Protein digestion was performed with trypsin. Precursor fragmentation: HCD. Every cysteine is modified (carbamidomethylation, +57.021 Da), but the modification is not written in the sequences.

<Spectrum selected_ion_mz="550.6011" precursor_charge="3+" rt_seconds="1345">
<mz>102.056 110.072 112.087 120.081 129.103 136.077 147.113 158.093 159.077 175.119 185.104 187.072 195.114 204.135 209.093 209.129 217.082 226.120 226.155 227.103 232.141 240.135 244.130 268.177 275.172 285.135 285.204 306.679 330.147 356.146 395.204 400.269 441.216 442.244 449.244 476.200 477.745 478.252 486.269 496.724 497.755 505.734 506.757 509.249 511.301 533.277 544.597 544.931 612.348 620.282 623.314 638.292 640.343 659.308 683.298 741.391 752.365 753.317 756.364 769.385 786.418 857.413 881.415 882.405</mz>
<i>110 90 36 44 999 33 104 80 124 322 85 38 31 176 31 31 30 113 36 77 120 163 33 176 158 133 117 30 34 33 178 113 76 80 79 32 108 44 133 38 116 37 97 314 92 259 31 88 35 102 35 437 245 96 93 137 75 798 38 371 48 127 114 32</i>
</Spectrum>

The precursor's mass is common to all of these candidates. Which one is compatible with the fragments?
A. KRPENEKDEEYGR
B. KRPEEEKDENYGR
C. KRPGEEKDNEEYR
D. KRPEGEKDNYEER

B, sequence KRPEEEKDENYGR. b and y ions matched in the spectrum: 6 for A, 16 for B, 3 for C and 4 for D.

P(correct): 0.99
Annotated peaks:
* 102.056 = immonium E
* 112.087 = immonium R-NH3
* 136.077 = immonium Y
* 158.093 = y1-NH3
* 175.119 = y1
* 209.093 = internal PE-H2O
* 227.103 = internal PE
* 232.141 = y2
* 244.130 = internal KD
* 268.177 = b2-NH3
* 285.204 = b2
* 356.146 = internal PEE
* 395.204 = y3
* 441.216 = y7++
* 449.244 = b7++
* 496.724 = y8-H2O++
* 497.755 = b8-H2O++
* 505.734 = y8++
* 506.757 = b8++
* 509.249 = y4
* 511.301 = b4
* 544.597 = precursor-H2O+++
* 544.931 = precursor-NH3+++
* 612.348 = a5
* 620.282 = y5-H2O
* 623.314 = b5-NH3
* 638.292 = y5
* 640.343 = b5
* 683.298 = y11++
* 741.391 = a6
* 752.365 = b6-NH3
* 753.317 = y6
* 769.385 = b6
* 881.415 = y7